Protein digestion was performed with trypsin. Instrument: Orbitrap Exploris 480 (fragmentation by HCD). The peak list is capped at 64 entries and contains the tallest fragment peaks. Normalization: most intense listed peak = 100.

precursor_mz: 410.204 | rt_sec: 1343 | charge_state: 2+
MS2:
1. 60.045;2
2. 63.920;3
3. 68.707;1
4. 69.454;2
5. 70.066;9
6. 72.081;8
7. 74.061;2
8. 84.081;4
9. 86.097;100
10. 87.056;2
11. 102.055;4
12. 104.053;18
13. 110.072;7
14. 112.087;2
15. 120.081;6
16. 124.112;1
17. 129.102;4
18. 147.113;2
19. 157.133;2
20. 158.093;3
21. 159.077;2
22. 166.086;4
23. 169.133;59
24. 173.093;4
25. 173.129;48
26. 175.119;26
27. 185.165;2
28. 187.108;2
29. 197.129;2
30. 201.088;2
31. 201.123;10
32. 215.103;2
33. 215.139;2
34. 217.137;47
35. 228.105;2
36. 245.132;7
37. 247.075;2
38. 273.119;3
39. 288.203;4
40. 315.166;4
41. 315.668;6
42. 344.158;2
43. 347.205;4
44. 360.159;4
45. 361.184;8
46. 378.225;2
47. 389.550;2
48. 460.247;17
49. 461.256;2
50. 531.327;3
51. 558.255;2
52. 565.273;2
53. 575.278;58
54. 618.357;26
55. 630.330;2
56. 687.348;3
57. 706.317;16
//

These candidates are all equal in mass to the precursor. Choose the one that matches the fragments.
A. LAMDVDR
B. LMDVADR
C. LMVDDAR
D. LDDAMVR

B, sequence LMDVADR.

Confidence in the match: confident
What each peak is: immonium V (72.081) | immonium L/I (86.097) | immonium M (104.053) | immonium R-NH3 (112.087) | y1-NH3+ (158.093) | y1+ (175.119) | internal DV-CO (187.108) | internal DV (215.103) | a2+ (217.137) | b2+ (245.132) | internal MD (247.075) | y2-NH3+ (273.119) | y3-NH3+ (344.158) | b3+ (360.159) | y3+ (361.184) | y4+ (460.247) | y5-NH3+ (558.255) | y5+ (575.278) | y6+ (706.317)